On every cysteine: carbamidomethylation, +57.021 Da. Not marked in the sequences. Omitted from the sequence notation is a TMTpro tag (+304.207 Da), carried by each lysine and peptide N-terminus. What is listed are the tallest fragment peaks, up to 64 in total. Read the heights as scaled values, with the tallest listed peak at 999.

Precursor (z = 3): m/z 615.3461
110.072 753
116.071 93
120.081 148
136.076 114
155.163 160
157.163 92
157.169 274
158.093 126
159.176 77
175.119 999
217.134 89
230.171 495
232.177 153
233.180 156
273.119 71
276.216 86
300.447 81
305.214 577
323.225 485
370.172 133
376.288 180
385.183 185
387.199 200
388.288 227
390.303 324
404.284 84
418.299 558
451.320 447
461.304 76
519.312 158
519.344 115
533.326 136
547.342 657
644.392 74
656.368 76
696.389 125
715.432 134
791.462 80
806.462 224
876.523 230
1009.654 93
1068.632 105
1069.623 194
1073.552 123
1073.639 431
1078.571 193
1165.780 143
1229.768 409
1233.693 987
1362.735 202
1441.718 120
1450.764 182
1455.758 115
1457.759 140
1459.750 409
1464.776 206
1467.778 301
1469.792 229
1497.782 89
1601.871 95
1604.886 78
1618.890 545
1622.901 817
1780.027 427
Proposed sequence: LEPFSM[Oxidation]KPDR, very strong, 99%
Modified residues: oxidation on M6
Formula: C70[13C]14H136N16[15N]4O23S
Mass error: +0.3 ppm
Share of listed intensity explained: 33%
Cleavages seen: 6 of 9
Source protein: BLOC-1-related complex subunit 5 (BORCS5, Q969J3)
Residues: 183-192
Measured neutral mass: 1843.016 Da
Order taken from the database: S5-K7, P8-D9
Labelled peaks: [(120.081, "imm F"), (158.093, "y1-NH3"), (175.119, "y1"), (273.119, "y2-NH3"), (305.214, "intact tag"), (370.172, "y3-NH3"), (387.199, "y3"), (390.303, "a1"), (418.299, "b1"), (519.344, "a2"), (547.342, "b2"), (644.392, "b3"), (791.462, "b4"), (1233.693, "y8-CH4SO"), (1362.735, "y9-CH4SO")]

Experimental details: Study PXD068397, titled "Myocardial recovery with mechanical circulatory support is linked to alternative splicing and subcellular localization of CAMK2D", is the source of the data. Sample origin: Homo sapiens. The proteins underwent trypsin digestion. Analysis was carried out on Q Exactive HF-X. Where isotope peaks gave a fragment's charge, it was converted to its singly charged m/z.